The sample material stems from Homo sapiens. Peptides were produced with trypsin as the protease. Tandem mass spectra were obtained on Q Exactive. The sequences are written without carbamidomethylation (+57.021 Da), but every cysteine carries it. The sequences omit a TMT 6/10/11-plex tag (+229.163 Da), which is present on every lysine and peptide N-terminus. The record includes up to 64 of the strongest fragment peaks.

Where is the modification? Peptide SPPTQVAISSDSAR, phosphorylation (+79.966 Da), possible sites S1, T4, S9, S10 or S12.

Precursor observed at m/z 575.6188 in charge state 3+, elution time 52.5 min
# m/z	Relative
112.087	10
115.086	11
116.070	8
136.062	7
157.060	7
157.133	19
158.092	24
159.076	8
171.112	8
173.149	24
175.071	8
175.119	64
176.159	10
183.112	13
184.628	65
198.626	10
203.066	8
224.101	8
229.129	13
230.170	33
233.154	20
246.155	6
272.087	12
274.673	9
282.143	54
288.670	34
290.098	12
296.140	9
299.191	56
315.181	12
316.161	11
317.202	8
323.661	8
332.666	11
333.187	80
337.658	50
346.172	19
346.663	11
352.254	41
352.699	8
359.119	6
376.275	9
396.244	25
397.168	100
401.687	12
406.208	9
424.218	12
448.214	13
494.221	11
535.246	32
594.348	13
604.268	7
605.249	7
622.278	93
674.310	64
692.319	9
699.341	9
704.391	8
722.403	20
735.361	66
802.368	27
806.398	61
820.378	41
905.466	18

The modification is on S1: S(+79.97)PPTQVAISSDSAR. Localization to S1 is in line with b1 at 397.168 and b2 at 494.221; localization to T4 is not. Compatible with b1 at 397.168, y6 at 622.278 and y7 at 735.361: S1. Not compatible: S9. b1 at 397.168, y6 at 622.278 and y7 at 735.361 can be explained by S1 but not by S10.

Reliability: very strong
What each peak is:
112.087  imm(R-NH3)
157.060  int. SS-H2O
158.092  y1-NH3
159.076  int. SA
171.112  int. VA
175.071  int. SS
175.119  y1
203.066  int. SD
229.129  y2-NH3
230.170  whole tag
246.155  y2
272.087  int. SSD-H2O
290.098  int. SSD
316.161  y3-NH3
333.187  y3
396.244  b2-H3PO4
397.168  b1
424.218  int. PPTQ
448.214  y4
494.221  b2
535.246  y5
594.348  b4-H3PO4
604.268  y6-H2O
605.249  y6-NH3
622.278  y6
674.310  b4-H2O
692.319  b4
722.403  b5-H3PO4
735.361  y7
802.368  b5-H2O
806.398  y8
820.378  b5
905.466  y9